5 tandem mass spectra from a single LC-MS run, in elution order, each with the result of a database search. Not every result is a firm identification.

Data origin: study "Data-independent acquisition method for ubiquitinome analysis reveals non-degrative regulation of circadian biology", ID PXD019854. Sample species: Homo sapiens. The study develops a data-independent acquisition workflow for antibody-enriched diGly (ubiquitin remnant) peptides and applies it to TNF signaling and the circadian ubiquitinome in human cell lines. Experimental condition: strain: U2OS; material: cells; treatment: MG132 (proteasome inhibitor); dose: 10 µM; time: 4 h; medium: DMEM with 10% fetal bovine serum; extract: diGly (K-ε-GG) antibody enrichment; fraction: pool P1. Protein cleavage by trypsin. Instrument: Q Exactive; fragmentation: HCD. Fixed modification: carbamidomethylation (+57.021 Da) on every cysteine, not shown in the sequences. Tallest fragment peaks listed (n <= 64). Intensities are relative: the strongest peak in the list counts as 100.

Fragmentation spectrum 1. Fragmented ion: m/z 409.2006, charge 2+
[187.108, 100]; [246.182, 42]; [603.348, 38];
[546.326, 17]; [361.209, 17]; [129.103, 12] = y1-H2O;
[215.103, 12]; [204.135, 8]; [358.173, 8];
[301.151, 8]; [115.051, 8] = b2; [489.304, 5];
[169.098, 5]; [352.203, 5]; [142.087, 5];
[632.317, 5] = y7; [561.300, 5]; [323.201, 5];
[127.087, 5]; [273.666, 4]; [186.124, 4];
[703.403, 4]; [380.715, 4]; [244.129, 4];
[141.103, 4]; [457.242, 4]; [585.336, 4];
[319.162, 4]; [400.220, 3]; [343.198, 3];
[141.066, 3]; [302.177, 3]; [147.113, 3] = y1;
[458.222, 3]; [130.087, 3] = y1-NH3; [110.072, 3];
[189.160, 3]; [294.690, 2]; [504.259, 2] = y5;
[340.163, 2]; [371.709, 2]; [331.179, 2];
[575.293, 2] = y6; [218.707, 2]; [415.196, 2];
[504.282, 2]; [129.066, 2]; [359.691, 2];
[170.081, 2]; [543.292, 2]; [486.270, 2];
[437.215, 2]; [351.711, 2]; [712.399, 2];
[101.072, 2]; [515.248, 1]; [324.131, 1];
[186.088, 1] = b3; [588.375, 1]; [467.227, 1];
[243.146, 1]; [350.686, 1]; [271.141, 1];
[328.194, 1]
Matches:
1. GGAGAGGGWK [75%]
Precursor neutral mass: 816.387 Da

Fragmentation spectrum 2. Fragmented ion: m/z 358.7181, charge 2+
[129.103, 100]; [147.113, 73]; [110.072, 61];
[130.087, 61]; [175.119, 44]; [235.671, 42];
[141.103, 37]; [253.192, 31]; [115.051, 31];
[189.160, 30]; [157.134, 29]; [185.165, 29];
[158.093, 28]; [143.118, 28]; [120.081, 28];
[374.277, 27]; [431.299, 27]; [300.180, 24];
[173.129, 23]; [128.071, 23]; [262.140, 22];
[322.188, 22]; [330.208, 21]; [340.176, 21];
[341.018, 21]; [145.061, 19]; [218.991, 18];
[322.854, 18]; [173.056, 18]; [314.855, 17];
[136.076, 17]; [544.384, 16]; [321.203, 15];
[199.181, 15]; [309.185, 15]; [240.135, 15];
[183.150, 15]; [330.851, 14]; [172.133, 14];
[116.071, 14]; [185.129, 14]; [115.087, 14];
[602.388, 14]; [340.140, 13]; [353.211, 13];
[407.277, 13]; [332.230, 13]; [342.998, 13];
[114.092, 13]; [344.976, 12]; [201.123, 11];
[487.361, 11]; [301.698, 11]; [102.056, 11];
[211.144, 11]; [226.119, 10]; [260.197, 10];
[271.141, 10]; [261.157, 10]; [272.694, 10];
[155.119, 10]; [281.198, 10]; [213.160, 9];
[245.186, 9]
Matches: unknown
Precursor neutral mass: 715.422 Da

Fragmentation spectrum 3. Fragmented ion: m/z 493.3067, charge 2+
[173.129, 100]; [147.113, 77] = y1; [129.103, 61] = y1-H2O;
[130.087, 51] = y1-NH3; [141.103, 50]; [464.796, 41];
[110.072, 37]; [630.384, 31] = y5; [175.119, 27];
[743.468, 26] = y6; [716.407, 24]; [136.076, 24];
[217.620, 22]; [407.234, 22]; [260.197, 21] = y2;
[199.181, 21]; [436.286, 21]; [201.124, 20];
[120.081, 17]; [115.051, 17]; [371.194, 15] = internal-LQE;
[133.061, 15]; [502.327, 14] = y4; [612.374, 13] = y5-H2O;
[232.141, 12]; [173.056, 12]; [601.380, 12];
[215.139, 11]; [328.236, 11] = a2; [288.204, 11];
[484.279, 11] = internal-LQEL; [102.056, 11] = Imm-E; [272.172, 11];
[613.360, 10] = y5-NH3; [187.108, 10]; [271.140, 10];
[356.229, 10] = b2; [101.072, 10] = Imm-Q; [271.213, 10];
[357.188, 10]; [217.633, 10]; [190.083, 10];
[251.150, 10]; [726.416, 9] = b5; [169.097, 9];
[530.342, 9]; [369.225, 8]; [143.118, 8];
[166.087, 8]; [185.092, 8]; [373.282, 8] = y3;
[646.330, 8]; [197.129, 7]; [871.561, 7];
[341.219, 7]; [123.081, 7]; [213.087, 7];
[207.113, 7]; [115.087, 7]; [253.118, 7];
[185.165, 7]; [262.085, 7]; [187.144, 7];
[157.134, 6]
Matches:
1. K(gg)LQELIK [98%]
Modified residues: a diglycine remnant of ubiquitin on K1 | Backbone bonds with an ion: 6 of 6 | Precursor neutral mass: 984.599 Da | Residues whose order the peaks leave open: none

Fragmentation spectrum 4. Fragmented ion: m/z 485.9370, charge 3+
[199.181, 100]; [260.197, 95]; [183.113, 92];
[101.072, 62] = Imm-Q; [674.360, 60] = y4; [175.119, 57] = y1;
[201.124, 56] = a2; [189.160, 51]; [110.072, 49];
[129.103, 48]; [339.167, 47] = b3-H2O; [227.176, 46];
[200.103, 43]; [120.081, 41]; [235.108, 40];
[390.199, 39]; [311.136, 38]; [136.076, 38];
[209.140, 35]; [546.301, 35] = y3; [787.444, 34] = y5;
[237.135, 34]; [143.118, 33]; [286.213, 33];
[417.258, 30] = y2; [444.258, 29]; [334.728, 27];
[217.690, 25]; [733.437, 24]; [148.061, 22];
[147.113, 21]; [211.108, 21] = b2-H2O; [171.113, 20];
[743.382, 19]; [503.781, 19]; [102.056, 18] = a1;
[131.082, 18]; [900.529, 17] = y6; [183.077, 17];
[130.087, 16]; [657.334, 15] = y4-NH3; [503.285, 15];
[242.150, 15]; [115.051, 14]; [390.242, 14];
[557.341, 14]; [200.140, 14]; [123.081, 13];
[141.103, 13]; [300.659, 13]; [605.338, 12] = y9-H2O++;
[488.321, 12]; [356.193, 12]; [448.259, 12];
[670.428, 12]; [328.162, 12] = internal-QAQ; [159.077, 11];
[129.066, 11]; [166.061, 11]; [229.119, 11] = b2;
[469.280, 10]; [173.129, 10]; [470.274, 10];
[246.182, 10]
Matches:
1. EVQAQLLQEK(gg)R [98%]
Modified residues: a diglycine remnant of ubiquitin on K10 | Backbone bonds with an ion: 7 of 10 | Precursor neutral mass: 1454.789 Da | Residues whose order the peaks leave open: E1-V2, Q3-Q5

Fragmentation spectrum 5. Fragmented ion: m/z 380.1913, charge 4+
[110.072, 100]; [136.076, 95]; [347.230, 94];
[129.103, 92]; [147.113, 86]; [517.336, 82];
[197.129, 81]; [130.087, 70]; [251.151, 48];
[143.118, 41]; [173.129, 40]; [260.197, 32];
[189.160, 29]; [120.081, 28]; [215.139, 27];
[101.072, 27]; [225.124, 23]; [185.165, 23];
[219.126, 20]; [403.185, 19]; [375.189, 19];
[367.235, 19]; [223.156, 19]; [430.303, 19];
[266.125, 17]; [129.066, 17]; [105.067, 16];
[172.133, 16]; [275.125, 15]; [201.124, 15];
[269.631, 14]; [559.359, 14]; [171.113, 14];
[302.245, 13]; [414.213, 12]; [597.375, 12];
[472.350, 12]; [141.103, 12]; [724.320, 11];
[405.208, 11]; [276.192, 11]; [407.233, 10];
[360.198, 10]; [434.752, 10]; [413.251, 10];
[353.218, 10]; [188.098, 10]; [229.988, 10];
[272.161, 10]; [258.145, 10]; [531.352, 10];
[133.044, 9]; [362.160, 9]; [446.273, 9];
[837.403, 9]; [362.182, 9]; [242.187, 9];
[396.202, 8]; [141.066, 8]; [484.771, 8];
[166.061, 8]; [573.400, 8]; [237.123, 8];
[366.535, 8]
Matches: no reliable match
Precursor neutral mass: 1516.736 Da